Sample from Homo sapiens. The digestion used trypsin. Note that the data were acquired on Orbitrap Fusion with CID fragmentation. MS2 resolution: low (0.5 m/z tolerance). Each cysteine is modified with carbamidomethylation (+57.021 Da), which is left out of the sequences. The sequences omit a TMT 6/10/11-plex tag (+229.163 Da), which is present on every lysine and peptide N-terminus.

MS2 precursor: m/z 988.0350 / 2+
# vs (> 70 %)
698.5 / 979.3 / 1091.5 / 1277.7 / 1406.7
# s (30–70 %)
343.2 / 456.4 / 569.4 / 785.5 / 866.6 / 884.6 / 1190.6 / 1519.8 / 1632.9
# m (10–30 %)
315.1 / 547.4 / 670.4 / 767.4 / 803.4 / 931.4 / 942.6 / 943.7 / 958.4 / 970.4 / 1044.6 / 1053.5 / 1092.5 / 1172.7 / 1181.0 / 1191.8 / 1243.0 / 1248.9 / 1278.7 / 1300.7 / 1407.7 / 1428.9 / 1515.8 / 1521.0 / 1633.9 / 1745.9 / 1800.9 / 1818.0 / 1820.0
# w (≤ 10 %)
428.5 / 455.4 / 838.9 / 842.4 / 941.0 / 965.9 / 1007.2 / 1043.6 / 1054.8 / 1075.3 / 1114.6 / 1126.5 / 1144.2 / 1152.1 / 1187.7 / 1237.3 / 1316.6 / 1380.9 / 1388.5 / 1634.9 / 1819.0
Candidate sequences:
* ILLESVCQQQSWVR - 0.99
Mods: only the fixed ones; Elemental formula: C84[13C]4H144N23[15N]O25S; Calculated mass: 1974.0560 Da; Precursor mass error: -0.3 ppm; Matched intensity: 78%; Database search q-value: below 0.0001; From protein: Isoform 2 of Ras GTPase-activating protein nGAP (RASAL2, Q9UJF2-2); Taxon: Homo sapiens; Neutral mass: 1974.055 Da
Fragment assignments: [(1277.7, "y10"), (1406.7, "y11"), (698.5, "b4"), (1091.5, "y8"), (979.3, "parent-H2O++"), (569.4, "b3"), (1519.8, "y12"), (1632.9, "y13"), (343.2, "b1"), (456.4, "b2"), (866.6, "b6-H2O"), (1190.6, "y9"), (785.5, "b5"), (884.6, "b6"), (803.4, "y6"), (1300.7, "b9"), (1633.9, "y13 iso1"), (1191.8, "y9 iso1"), (1278.7, "y10 iso1"), (1172.7, "b8"), (767.4, "b5-H2O"), (1044.6, "b7"), (547.4, "y4"), (1428.9, "b10"), (931.4, "y7"), (1521.0, "y12 iso1"), (315.1, "a1"), (1092.5, "y8 iso1"), (1515.8, "b11"), (1800.9, "b13"), (1407.7, "y11 iso1"), (670.4, "a4"), (428.5, "a2")]